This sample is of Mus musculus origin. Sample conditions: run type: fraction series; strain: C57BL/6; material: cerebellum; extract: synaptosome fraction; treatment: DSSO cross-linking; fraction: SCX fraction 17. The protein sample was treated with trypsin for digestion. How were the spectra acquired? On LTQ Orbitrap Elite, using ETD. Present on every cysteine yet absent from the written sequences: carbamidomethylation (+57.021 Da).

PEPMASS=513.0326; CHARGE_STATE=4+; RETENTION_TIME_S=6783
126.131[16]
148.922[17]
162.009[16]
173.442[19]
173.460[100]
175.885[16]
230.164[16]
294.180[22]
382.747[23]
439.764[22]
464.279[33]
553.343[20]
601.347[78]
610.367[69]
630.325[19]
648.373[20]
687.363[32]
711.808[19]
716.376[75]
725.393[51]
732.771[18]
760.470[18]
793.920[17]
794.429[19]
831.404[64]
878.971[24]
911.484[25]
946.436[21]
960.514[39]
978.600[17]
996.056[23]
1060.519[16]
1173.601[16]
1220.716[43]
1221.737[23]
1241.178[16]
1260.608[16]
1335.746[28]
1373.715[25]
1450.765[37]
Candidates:
1) LYLGHDDDILSLTIHPVK (secure)
Elemental formula: C94H149N23O28; Calculated monoisotopic mass: 2048.0942 Da; Intensity explained: 46%; Backbone bonds with an ion: 11 of 17; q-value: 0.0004; Protein: Echinoderm microtubule-associated protein-like 6 (Eml6, Q5SQM0); Neutral mass: 2048.101 Da; Order not shown by the fragments: L1-Y2, L3-G4, L12-I14, H15-P16
Labelled peaks:
230.16 → z2
439.76 → z8²⁺
610.37 → z11²⁺
725.39 → z13²⁺
878.97 → z16²⁺
294.18 → c2
464.28 → c4
601.35 → c5
716.38 → c6
831.40 → c7
946.44 → c8
630.33 → c11²⁺
793.92 → c14²⁺
960.51 → c17²⁺